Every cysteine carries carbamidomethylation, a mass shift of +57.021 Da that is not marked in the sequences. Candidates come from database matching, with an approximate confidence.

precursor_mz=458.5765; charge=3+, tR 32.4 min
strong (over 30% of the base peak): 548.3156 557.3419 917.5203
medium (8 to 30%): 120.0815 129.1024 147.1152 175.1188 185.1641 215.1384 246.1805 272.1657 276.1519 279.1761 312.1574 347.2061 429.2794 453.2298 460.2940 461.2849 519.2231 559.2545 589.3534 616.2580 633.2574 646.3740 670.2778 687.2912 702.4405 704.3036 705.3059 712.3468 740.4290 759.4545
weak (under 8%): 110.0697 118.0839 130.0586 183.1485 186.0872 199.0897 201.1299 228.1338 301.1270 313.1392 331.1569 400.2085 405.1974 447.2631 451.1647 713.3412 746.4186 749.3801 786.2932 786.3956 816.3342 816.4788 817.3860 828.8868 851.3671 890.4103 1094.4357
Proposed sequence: EQFNNALPIATR
Confidence: very high
Lower-ranked matches: none close
Mods: none
Monoisotopic mass: 1372.7099 Da
Share of listed intensity explained: 30%
Backbone bonds with an ion: 7 of 11
Protein match: Heme lipoprotein (A0A1Z5LBS2)
Residues: 29-40
Measured neutral mass: 1372.708 Da
Ion assignments:
175.1188,y1
347.2061,y3
460.2940,y4
557.3419,y5
279.1761,y5²⁺
519.2231,b4
633.2574,b5
704.3036,b6
817.3860,b7
120.0815,imm. F

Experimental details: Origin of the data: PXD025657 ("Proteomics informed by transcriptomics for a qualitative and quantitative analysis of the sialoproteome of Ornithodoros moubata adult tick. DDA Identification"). Organism of origin: Ornithodoros moubata. Sample details: material: saliva; time: adult. Enzyme used for proteolysis: trypsin. What were the spectra measured on? TripleTOF 6600.